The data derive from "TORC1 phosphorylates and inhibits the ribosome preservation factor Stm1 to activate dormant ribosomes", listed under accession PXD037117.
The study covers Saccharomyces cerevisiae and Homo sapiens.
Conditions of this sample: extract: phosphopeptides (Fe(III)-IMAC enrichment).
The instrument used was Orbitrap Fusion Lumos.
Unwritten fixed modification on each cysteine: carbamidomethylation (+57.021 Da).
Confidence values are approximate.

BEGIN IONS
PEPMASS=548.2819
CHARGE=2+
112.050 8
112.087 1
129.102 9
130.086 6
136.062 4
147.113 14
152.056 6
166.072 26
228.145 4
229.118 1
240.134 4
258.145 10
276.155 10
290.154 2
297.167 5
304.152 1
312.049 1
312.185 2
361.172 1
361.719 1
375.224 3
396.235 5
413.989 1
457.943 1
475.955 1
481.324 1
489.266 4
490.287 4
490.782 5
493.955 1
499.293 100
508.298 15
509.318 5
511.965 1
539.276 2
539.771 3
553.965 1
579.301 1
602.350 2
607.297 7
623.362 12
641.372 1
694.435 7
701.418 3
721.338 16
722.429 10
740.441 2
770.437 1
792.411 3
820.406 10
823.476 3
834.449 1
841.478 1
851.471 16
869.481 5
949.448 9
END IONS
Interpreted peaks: y1 +K (147.113), y2 +E (276.155), y3 +V (375.224), y4 +N (489.266), y5 +I (602.350), y6 +V (701.418), b2 +RA (228.145), b5 +S[+79.9663]VI (607.297), b5^2 (304.152), b6 +N (721.338), b6^2 (361.172), b7 +V (820.406), b8 +E (949.448), y1-18 (129.102), y1-17 (130.086), y2-18 (258.145), y7-98 (770.437), y8-98 (841.478), b3-98 (297.167), b4-98 (396.235), b5-98 (509.318), b6-98 (623.362), b6-98^2 (312.185), b7-98 (722.429), b7-98^2 (361.719), b8-98 (851.471), a5 (579.301), a7 (792.411), p-98^2 (499.293), p-18^2 (539.276), p-17^2 (539.771), VE internal (229.118), Imm-R-17 (112.087)
Hits:
- RAS[+79.9663]VINVEK | 99%
Elemental formula: C43H79N14O17P | Calculated mass: 1094.5485 Da | Backbone bonds with an ion: 7 of 8 | Measured neutral mass: 1094.549 Da